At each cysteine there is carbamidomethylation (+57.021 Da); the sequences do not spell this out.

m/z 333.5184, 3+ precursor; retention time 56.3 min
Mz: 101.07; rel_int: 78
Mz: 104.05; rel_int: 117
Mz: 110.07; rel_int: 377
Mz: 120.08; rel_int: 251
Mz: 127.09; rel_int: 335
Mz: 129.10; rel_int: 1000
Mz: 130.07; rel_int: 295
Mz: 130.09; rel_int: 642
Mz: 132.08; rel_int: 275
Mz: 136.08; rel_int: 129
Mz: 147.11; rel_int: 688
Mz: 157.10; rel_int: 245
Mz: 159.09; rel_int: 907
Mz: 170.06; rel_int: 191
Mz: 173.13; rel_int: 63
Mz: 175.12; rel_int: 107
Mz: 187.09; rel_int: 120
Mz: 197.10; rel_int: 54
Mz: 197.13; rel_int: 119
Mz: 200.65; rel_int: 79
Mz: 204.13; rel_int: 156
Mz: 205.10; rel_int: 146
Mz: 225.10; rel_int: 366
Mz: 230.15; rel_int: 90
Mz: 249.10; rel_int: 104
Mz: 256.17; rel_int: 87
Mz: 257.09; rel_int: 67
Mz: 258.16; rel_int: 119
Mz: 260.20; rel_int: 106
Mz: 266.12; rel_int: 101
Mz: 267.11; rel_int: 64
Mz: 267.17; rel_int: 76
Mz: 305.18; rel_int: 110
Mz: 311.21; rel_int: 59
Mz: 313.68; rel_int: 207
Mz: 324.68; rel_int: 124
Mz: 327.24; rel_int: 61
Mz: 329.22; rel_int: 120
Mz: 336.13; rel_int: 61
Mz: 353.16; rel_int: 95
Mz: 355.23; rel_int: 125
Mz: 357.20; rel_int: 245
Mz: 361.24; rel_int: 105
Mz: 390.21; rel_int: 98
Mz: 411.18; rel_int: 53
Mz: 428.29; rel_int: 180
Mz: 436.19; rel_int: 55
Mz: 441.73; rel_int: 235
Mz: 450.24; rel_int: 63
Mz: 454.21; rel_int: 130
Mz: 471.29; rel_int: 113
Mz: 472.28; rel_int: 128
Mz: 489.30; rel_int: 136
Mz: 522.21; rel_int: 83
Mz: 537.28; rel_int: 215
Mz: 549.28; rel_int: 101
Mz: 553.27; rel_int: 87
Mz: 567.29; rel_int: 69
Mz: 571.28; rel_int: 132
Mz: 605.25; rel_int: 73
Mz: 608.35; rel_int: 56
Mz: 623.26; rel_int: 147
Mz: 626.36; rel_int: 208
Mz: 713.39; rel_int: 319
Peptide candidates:
1. VWSHQTLK (very strong, 99%)
Calculated monoisotopic mass: 997.5345 Da
Precursor error: -1.1 ppm
Backbone bonds with an ion: 7 of 7
Protein: E3 ubiquitin-protein ligase Itchy homolog (ITCH, Q96J02)
Residues: 83-90
Species: Homo sapiens
Order taken from the database: none
Peaks accounted for: 147.11 -> y1, 260.20 -> y2, 361.24 -> y3, 489.30 -> y4, 626.36 -> y5, 313.68 -> y5^2+, 713.39 -> y6, 357.20 -> y6^2+, 450.24 -> y7^2+, 129.10 -> y1-H2O, 130.09 -> y1-NH3, 471.29 -> y4-H2O, 472.28 -> y4-NH3, 608.35 -> y5-H2O, 441.73 -> y7-NH3^2+, 258.16 -> a2, 197.10 -> internal SH-CO, 225.10 -> internal SH, 266.12 -> internal HQ, 353.16 -> internal SHQ, 411.18 -> internal WSH, 454.21 -> internal SHQT, 101.07 -> Q immonium, 110.07 -> H immonium, 159.09 -> W immonium

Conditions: The origin of the sample is Homo sapiens. Conditions of this sample: material: cell line; strain: PEO1. Digestion of the proteins employed trypsin. Tandem mass spectra were obtained by HCD.